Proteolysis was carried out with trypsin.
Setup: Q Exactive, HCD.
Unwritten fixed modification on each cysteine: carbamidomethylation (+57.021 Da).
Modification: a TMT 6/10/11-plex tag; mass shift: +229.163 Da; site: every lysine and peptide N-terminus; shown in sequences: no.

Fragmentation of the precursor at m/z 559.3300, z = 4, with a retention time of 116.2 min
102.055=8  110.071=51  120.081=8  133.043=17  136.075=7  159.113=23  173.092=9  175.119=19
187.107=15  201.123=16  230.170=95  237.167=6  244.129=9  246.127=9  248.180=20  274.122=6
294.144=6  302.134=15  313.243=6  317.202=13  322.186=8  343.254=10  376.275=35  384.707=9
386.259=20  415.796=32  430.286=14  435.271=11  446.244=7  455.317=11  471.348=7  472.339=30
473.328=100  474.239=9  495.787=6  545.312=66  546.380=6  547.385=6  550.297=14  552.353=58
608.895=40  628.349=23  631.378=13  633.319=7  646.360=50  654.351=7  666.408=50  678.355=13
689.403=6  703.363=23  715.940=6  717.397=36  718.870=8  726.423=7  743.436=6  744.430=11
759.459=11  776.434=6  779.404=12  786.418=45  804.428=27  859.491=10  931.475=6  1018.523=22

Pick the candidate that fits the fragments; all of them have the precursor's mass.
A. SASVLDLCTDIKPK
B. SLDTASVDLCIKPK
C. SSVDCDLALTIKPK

(B)
Ion matches (b and y): 6 for A, 17 for B and 6 for C.

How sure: 0.99
Fragment matches: 133.043 [C(cam) immonium]; 159.113 [int(SV-CO)]; 173.092 [int(TA)]; 187.107 [int(SV)]; 230.170 [whole tag]; 237.167 [y2++]; 246.127 [int(LC-CO)]; 274.122 [int(LC)]; 302.134 [int(SVD)]; 317.202 [b1]; 376.275 [y1]; 415.796 [y3++]; 430.286 [b2]; 455.317 [y2-H2O]; 471.348 [int(IK)]; 472.339 [y4++]; 473.328 [y2]; 545.312 [b3]; 552.353 [y5++]; 608.895 [y6++]; 628.349 [b4-H2O]; 631.378 [int(CIK)]; 646.360 [b4]; 666.408 [y7++]; 689.403 [a5]; 715.940 [y8++]; 717.397 [b5]; 759.459 [y9++]; 776.434 [a6]; 786.418 [b6-H2O]; 804.428 [b6]; 1018.523 [b8]